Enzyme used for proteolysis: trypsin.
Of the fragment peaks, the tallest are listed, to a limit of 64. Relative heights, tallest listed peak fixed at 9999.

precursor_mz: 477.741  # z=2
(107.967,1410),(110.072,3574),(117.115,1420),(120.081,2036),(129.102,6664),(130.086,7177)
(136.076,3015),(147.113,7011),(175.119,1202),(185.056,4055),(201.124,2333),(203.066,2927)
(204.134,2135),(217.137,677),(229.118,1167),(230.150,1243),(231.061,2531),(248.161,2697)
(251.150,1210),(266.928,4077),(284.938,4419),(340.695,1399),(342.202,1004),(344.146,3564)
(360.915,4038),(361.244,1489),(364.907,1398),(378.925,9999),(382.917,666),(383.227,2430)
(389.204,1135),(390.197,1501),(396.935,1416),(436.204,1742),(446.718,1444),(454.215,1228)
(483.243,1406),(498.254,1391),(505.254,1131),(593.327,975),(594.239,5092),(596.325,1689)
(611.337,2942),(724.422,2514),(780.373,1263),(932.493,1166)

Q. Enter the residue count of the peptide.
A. The peptide has 8 residues.

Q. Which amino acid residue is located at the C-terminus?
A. Lysine, i.e. K.

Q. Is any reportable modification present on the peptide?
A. Yes, as follows: deamidation on N2.

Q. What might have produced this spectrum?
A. DN[+0.9840]LYSLTK [confident, 98%]

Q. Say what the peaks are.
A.
y1	147.11
y2	248.16
y3	361.24
y5	611.34
y6	724.42
b2	231.06
b3	344.15
b5	594.24
y1-H2O	129.10
y1-NH3	130.09
y2-H2O	230.15
y5-H2O	593.33
a2	203.07
imm(Y)	136.08

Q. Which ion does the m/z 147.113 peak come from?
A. The peak at m/z 147.113 comes from y1, that is, the last residue (K), charge 1+.